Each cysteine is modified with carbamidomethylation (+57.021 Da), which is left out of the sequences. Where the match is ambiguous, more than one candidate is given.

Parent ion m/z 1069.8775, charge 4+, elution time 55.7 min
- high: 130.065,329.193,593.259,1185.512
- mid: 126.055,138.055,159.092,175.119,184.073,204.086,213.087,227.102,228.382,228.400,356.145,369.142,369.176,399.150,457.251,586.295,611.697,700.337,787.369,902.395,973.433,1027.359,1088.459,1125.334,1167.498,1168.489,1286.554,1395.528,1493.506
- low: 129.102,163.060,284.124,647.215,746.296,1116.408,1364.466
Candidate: KNDDDS[Phospho]DGS[Phospho]EPAAEPEEFQDS[Phospho]GEDWTPDADSNEQPGR (leaning, 75%)
Peak labels:
ion	m/z
immonium W	159.092
y1	175.119
int PD	213.087
int EP	227.102
int PDA	284.124
y3	329.193
int EPE	356.145
int EPAA	369.176
int PDAD	399.150
y4	457.251
y5	586.295
y11++	593.259
b11-H3PO4++	611.697
b12-H3PO4++	647.215
y6	700.337
int PEEFQD	746.296
y7	787.369
y8	902.395
y9	973.433
y10	1088.459
b10-H3PO4	1125.334
y11-H2O	1167.498
y11-NH3	1168.489
y11	1185.512
y12	1286.554
b13-H3PO4	1364.466
b14-H3PO4	1493.506

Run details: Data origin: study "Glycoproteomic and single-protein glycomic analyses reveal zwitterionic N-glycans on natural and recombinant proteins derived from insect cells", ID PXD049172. The study's record names Spodoptera frugiperda and Trichoplusia ni. Sample details: strain: Sf9; material: whole cell lysate; medium: IPL-41 medium without additives; time: 4 days; extract: tryptic glycopeptides, IP-HILIC enriched; fraction: IP-HILIC fraction 35. Cleaved with trypsin. The spectra were recorded on Orbitrap Exploris 480.